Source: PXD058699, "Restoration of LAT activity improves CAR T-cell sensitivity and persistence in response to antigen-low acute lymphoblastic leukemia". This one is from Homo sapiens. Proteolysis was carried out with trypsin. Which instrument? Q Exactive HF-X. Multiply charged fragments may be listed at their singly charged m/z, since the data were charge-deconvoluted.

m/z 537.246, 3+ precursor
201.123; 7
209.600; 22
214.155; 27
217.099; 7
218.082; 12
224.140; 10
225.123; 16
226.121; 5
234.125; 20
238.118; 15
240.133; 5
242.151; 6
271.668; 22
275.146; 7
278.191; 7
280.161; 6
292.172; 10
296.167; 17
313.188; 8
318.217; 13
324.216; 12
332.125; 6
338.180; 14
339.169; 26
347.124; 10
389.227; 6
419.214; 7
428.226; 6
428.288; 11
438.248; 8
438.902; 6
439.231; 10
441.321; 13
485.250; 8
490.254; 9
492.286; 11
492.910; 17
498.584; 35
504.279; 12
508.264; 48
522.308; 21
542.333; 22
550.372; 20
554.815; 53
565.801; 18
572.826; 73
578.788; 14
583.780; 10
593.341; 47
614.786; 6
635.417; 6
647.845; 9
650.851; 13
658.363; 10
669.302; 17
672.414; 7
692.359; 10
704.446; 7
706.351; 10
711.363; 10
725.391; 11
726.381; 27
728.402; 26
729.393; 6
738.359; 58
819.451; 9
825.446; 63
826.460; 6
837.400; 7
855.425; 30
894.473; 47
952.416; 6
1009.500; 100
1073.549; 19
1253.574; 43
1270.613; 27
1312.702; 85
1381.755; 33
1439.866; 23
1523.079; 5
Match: QLNFDS[+79.9663]PADNK[+4.0251]DR[+6.0201], confident, 99%
Molecular formula: C57[13C]6H95[2H]4N20O27P | Theoretical neutral mass: 1608.7179 Da | Intensity explained: 31% | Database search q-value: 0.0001
Explained peaks:
* 214.155 = a2
* 224.140 = b2-H2O
* 225.123 = b2-NH3
* 242.151 = b2
* 271.668 = y4++
* 296.167 = y2
* 338.180 = b3-H2O
* 339.169 = b3-NH3
* 428.288 = y3
* 485.250 = b4-H2O
* 542.333 = y4
* 578.788 = y10-H3PO4++
* 692.359 = y12-H3PO4++
* 711.363 = y6-NH3
* 728.402 = y6
* 825.446 = y7
* 894.473 = y8-H3PO4
* 1009.500 = y9-H3PO4
* 1270.613 = y11-H3PO4